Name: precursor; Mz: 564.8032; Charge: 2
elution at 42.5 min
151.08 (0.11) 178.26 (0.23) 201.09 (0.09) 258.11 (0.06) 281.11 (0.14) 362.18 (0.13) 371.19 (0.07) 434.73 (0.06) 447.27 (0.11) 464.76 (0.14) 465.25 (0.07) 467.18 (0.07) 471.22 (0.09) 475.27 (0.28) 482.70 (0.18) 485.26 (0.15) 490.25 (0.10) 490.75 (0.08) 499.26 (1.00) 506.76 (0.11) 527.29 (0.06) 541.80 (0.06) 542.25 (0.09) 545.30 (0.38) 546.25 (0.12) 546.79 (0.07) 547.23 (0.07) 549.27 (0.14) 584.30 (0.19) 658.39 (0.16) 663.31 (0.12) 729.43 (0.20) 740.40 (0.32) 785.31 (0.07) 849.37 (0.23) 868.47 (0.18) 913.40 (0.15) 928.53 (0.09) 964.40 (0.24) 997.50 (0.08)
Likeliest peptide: AEAQALRQEL
Est. probability: 99%
Elemental formula: C47H81N15O17; Theoretical neutral mass: 1127.5935 Da; Mass error: -1.5 ppm; Matched intensity: 53%; Bonds covered: 7 of 9; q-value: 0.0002; Measured neutral mass: 1127.592 Da; Order taken from the database: A1-E2, A3-Q4
Fragment ions: 499.26 b9^2; 545.30 y4; 740.40 b7; 729.43 y6; 584.30 b6; 868.47 b8; 658.39 y5; 464.76 y8^2; 490.25 b9-H2O^2; 471.22 b5; 928.53 y8; 201.09 b2; 997.50 b9; 490.75 b9-NH3^2; 371.19 y3-H2O; 527.29 y4-H2O; 434.73 b8^2; 258.11 internal QE
Likely co-fragmented peptide: SEKGFNGEDF (2+), giving 281.11 y2; 467.18 y4; 549.27 b5; 663.31 b6; 785.31 y7; 849.37 b8; 913.40 y8; 964.40 b9

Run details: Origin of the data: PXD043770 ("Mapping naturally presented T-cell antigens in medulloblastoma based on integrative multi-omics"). The material is from Homo sapiens. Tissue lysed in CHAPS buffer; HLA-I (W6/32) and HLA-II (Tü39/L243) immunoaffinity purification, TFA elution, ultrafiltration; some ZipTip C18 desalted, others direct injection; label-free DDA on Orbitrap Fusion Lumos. Experimental condition: material: brain tumor tissue; clinical group: medulloblastoma; extract: HLA class I immunoprecipitation (W6/32). There was no protease digestion in this experiment. The mass spectrometer used was Orbitrap Fusion Lumos, with CID as the fragmentation method.